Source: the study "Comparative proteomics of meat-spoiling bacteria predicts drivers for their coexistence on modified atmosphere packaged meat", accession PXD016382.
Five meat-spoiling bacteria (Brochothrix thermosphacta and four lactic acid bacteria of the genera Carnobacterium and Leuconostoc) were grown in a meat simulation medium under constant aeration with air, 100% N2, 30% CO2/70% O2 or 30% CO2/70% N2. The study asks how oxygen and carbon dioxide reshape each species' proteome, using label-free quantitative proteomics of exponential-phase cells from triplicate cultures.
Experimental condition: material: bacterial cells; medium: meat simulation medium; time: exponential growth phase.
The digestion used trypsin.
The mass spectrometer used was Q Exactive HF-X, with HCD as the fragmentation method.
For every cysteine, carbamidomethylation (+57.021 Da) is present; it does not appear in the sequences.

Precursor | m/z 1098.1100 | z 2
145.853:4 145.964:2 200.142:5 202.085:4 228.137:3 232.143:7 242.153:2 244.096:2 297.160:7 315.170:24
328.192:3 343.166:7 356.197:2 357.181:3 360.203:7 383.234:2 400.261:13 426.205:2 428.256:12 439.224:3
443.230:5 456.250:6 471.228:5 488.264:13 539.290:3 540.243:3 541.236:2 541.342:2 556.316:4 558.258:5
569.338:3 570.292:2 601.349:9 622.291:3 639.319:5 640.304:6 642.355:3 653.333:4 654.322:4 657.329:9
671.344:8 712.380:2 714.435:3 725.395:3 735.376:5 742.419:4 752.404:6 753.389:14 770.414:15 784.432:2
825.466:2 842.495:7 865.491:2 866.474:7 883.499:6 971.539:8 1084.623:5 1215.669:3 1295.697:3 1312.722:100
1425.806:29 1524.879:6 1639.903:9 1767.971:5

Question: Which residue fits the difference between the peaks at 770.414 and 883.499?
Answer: Peak-to-peak difference 113.085; matches leucine or isoleucine (L/I), residue mass 113.084.

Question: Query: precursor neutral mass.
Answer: 2194.205 Da = 2 × (m/z − 1.00728).

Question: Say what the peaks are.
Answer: {"y2": 232.143, "y3": 360.203, "y4": 488.264, "y5": 601.349, "y6": 714.435, "y7": 842.495, "y8": 971.539, "y9": 1084.623, "y10": 1215.669, "y11": 1312.722, "y12": 1425.806, "y13": 1524.879, "y14": 1639.903, "y15": 1767.971, "b3": 315.170, "b4": 428.256, "b5": 556.316, "b6": 671.344, "b7": 770.414, "b8": 883.499, "y7-NH3": 825.466, "y11-NH3": 1295.697, "b3-H2O": 297.160, "b5-NH3": 539.290, "b6-H2O": 653.333, "b6-NH3": 654.322, "b7-H2O": 752.404, "b7-NH3": 753.389, "b8-H2O": 865.491, "b8-NH3": 866.474, "a4": 400.261, "a7": 742.419, "NI-CO internal": 200.142, "SN internal": 202.085, "NI internal": 228.137, "IQ internal": 242.153, "QD internal": 244.096, "DVL internal": 328.192, "QDV internal": 343.166, "NIQ internal": 356.197, "IQD internal": 357.181, "SNIQ internal": 443.230, "IQDV internal": 456.250, "NIQD internal": 471.228, "PMLEQI internal": 712.380}

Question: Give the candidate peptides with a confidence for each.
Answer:
1. ISNIQDVLPMLEQIIQQGR | 99%

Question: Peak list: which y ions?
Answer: y2, y3, y4, y5, y6, y7, y8, y9, y10, y11, y12, y13, y14 and y15.

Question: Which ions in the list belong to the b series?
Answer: b3, b4, b5, b6, b7 and b8.

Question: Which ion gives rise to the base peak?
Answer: For m/z 1312.722, the assignment is y11: the last 11 residues (PMLEQIIQQGR), charge 1+.